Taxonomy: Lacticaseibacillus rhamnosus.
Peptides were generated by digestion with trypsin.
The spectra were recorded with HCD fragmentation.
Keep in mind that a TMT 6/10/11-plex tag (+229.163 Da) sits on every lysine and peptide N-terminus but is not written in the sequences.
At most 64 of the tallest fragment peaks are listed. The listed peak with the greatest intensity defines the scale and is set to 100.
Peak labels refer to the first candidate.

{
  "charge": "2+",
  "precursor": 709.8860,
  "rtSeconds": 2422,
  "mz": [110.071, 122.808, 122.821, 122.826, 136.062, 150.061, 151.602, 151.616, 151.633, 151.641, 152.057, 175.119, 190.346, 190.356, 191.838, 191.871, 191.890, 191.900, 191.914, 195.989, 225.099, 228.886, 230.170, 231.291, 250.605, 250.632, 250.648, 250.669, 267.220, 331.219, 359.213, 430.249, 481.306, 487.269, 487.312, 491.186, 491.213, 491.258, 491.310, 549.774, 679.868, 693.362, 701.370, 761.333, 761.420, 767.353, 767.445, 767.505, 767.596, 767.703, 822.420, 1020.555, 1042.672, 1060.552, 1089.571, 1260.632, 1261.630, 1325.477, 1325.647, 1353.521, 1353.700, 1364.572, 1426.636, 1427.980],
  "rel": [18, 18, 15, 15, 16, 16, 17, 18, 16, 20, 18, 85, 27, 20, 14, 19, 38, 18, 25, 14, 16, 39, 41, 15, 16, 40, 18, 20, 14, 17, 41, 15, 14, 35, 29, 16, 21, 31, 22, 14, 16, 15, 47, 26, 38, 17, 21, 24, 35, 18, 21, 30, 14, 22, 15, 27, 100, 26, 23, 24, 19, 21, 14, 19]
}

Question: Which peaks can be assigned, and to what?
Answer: 110.071 -> immonium H, 175.119 -> y1, 230.170 -> whole tag, 331.219 -> a1, 359.213 -> b1, 430.249 -> b2, 487.269 -> b3, 701.370 -> prec-NH3²⁺, 822.420 -> b6, 1020.555 -> b8, 1060.552 -> y10, 1089.571 -> b9-H2O

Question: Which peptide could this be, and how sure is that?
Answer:
  EAGYTAVVSHR (confidence 0.98)

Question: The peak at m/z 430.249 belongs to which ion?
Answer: The m/z 430.249 peak is b2, meaning the first 2 residues (EA), charge 1+.

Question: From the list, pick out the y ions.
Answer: y1 and y10.

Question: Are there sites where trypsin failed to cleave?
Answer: No missed sites.